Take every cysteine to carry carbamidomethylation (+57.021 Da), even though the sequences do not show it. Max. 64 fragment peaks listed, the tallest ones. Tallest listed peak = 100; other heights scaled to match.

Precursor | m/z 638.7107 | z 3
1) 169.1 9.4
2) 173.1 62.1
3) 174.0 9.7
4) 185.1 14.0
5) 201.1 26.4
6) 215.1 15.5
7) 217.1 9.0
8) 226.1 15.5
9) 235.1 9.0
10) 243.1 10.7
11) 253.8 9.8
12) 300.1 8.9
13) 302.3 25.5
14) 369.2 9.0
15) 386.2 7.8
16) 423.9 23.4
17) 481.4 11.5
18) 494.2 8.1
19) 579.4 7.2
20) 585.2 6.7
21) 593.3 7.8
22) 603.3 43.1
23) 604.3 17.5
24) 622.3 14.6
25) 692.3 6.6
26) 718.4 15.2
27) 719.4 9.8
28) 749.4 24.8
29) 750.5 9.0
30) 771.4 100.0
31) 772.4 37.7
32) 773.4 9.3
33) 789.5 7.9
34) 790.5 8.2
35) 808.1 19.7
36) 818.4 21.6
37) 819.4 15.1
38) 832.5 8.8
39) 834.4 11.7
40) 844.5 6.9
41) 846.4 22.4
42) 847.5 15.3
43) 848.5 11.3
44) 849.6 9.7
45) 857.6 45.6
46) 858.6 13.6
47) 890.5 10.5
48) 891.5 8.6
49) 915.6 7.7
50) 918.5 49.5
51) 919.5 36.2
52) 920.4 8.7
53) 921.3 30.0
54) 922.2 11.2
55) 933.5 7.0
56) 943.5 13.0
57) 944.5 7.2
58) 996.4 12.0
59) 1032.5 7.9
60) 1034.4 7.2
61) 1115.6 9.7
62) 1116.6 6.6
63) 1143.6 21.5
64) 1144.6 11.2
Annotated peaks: 185.1 is y_1; 369.2 is y_3; 253.8 is y_4++; 603.3 is y_5; 302.3 is y_5++; 771.4 is y_7; 996.4 is y_9; 808.1 is y_14++; 857.6 is y_15++; 201.1 is b_2; 300.1 is b_3; 579.4 is b_5; 789.5 is b_7; 918.5 is b_8; 1143.6 is b_10; 585.2 is y_5-H2O; 173.1 is a_2; 604.3 is y_5 isotope; 772.4 is y_7 isotope; 919.5 is b_8 isotope; 1144.6 is b_10 isotope
Call: SIVIR[Label:13C(6)15N(4)]PLEPQPAPHLAR[Label:13C(6)15N(4)]
Est. probability: 99%
Mods: a heavy SILAC label on R5 and a heavy SILAC label on R17; Mass error: -0.6 ppm; Cleavages seen: 10 of 16; From protein: 116 kDa U5 small nuclear ribonucleoprotein component (EFTUD2, Q15029); Taxon: Homo sapiens; Residues whose order the peaks leave open: S1-I2, I4-R5, P6-L7, P9-Q10, P11-A12, L15-A16

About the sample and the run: This sample is of Homo sapiens origin. The mass spectrometer was Orbitrap Fusion. Expect fragment mass errors of up to 0.5 m/z.